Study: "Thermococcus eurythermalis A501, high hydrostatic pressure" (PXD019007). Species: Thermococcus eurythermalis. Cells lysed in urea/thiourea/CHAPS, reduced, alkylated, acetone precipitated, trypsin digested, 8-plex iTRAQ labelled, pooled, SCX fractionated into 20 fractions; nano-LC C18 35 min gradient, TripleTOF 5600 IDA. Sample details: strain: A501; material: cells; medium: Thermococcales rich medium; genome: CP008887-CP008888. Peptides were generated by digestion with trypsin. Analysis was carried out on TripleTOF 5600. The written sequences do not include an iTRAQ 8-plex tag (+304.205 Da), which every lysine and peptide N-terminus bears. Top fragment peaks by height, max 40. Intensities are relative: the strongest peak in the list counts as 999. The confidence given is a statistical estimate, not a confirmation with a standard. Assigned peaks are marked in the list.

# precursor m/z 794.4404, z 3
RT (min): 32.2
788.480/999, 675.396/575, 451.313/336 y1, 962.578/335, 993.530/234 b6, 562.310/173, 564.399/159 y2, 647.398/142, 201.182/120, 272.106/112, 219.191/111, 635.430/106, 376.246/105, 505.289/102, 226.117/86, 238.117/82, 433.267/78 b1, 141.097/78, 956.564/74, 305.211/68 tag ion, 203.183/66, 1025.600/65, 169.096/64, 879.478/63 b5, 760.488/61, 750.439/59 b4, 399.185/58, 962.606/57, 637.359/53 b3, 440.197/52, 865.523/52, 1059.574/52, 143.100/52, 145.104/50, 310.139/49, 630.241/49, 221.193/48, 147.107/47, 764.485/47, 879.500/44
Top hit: QFGLENPQIEVEEIK
Confidence: confident
Other contenders: none close
Mods: only the fixed ones
Theoretical neutral mass: 2380.3099 Da
Error: -4.4 ppm
Residues the ladder does not order: F2-G3, P7-E13